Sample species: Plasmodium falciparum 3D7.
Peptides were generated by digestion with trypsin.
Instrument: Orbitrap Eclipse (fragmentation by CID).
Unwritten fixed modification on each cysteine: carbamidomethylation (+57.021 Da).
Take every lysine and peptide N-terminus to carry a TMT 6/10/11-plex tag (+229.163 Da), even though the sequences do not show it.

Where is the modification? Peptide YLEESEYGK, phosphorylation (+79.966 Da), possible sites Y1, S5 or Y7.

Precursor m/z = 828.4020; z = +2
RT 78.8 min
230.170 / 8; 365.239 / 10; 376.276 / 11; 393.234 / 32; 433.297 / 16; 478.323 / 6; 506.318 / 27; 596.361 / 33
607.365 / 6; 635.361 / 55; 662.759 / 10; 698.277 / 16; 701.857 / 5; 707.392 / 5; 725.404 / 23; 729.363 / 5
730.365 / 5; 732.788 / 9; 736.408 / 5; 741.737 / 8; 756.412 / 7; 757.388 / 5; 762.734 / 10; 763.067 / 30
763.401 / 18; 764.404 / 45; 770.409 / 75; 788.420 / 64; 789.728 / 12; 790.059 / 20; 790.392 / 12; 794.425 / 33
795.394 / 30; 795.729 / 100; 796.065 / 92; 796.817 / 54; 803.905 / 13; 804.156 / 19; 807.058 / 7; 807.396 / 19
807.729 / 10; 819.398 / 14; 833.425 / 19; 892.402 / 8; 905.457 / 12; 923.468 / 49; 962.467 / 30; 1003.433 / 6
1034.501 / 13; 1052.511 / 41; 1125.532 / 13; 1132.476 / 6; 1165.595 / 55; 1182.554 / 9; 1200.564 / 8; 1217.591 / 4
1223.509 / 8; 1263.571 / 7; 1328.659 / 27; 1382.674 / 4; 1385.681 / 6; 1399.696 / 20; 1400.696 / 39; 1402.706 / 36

With the modification at S5, the peptide reads YLEES[+79.9663]EYGK. The modification must be on S5, not on Y7, to fit y3 at 596.361 and y4 at 725.404. Ion evidence (b1 at 393.234, b3 at 635.361 and b4 at 764.404) fits S5, not Y1.

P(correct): 99%
Annotation:
tag ion	230.170
a1	365.239
y1	376.276
b1	393.234
y2	433.297
a2	478.323
b2	506.318
y3	596.361
a3	607.365
b3	635.361
y4-H2O	707.392
y4	725.404
a4	736.408
b4	764.404
y5-H3PO4	794.425
parent-H2O++	819.398
b5-H3PO4	833.425
y5	892.402
y6-H3PO4	923.468
b6-H3PO4	962.467
y6-H2O	1003.433
y7-H3PO4	1052.511
b7-H3PO4	1125.532
y7-H2O	1132.476
y8-H3PO4	1165.595
b8-H3PO4	1182.554
b7	1223.509
y8	1263.571